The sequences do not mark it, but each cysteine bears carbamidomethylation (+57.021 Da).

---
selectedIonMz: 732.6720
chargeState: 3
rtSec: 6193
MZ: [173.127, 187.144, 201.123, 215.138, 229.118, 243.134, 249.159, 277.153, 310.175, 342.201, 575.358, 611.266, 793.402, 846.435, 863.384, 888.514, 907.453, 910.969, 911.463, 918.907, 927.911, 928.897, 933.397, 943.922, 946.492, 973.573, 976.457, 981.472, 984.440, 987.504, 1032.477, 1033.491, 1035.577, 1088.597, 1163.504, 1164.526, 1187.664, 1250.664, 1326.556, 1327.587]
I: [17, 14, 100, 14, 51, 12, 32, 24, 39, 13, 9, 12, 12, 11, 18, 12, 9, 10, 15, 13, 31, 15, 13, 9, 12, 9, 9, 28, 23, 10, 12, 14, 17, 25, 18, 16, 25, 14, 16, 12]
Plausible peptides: {"DLIEYVHYMVANHGEDYK": "99%"}
Modified residues: none; Formula: C99H142N24O31S; Theoretical neutral mass: 2194.9994 Da; Precursor mass error: -2.4 ppm; Explained intensity: 56%; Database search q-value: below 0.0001; Organism: Cricetulus griseus; Observed mass: 2194.994 Da; Residues the ladder does not order: D1-L2, Y5-H7, A11-H13, G14-D16, Y17-K18
What each peak is: 310.18 [y2] | 611.27 [y5] | 933.40 [y8] | 1032.48 [y9] | 1163.50 [y10] | 1326.56 [y11] | 863.38 [y14^2+] | 927.91 [y15^2+] | 984.44 [y16^2+] | 229.12 [b2] | 342.20 [b3] | 1033.49 [b8] | 1164.53 [b9] | 943.92 [b16^2+] | 918.91 [y15-H2O^2+] | 201.12 [a2] | 215.14 [internal IE-CO] | 243.13 [internal IE]

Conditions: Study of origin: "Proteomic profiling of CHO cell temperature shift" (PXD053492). The sample comes from Cricetulus griseus. Recorded for this sample: strain: CHO-K1 (monoclonal antibody producing); material: cells; medium: SFM-II; treatment: temperature shift to 31 °C. Proteins were digested with trypsin. Fragment spectra were generated by HCD and measured on Orbitrap Eclipse.